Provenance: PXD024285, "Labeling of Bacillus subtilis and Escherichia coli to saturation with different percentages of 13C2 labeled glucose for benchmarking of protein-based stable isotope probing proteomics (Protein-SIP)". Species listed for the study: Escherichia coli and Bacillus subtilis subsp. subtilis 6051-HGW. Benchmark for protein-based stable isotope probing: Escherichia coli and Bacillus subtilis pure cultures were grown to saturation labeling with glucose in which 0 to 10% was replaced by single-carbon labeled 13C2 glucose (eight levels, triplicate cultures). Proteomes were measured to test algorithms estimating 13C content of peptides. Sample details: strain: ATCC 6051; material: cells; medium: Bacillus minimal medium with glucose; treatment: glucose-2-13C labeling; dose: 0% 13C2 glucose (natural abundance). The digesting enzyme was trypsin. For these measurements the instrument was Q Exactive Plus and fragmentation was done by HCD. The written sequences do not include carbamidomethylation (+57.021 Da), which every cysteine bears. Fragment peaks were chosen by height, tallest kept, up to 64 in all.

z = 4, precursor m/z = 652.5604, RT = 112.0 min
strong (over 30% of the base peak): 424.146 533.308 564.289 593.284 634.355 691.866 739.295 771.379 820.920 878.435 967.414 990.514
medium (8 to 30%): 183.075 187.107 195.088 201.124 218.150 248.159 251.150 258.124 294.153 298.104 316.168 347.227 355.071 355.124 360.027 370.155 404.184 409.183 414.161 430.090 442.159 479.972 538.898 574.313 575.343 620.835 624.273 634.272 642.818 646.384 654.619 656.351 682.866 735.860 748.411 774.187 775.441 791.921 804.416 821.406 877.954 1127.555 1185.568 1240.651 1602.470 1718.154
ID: HGVDTNDIDVAWVPGAFEIPFAAK, carrying a calcium ion in place of two protons (+37.947 Da) at an undetermined site [0.90]
Taxon: Bacillus subtilis
Measured neutral mass: 2606.212 Da
Peak labels: 195.088 -> b2; 201.124 -> y2-17; 218.150 -> y2; 258.124 -> int AW; 294.153 -> b3; 316.168 -> int PFA; 370.155 -> b7^2; 409.183 -> b4; 533.308 -> y5; 593.284 -> y11^2; 624.273 -> b6; 642.818 -> y12^2; 646.384 -> y6; 735.860 -> y13^2; 739.295 -> b7; 771.379 -> y14^2; 820.920 -> y15^2; 878.435 -> y16^2; 967.414 -> b9; 1185.568 -> y11